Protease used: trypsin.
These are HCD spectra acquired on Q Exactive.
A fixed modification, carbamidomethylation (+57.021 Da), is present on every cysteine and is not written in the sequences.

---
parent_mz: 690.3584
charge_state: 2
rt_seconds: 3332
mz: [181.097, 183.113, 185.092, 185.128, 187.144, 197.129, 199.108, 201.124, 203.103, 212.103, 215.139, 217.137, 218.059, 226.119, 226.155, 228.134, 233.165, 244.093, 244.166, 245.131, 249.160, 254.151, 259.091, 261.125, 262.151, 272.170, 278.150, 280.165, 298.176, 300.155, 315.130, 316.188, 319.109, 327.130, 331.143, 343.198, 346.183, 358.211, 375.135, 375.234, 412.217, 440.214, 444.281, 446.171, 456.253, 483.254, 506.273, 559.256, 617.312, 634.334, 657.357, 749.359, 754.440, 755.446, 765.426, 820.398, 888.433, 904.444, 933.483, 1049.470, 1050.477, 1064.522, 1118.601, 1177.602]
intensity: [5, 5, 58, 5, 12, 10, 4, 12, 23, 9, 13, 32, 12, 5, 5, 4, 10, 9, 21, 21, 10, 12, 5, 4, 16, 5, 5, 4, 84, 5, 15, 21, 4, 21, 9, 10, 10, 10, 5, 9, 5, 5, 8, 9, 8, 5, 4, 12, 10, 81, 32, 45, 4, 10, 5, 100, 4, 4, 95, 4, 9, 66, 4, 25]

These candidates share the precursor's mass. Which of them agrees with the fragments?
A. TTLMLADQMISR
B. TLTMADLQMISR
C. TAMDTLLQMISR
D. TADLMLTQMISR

Answer: A
Matched b and y ion counts: 11 for A, 8 for B, 4 for C and 4 for D.

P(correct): 99%
Explained peaks: 262.151: y2; 375.234: y3; 506.273: y4; 634.334: y5; 749.359: y6; 820.398: y7; 933.483: y8; 1064.522: y9; 1177.602: y10; 203.103: b2; 316.188: b3; 358.211: y3-NH3; 617.312: y5-NH3; 185.092: b2-H2O; 298.176: b3-H2O; 183.113: IS-H2O internal; 185.128: LA internal; 187.144: TL-CO internal; 197.129: TL-H2O internal; 201.124: IS internal; 215.139: TL internal; 217.137: LM-CO internal; 244.093: DQ internal; 245.131: LM internal; 300.155: LAD internal; 315.130: ADQ internal; 375.135: DQM internal; 446.171: ADQM internal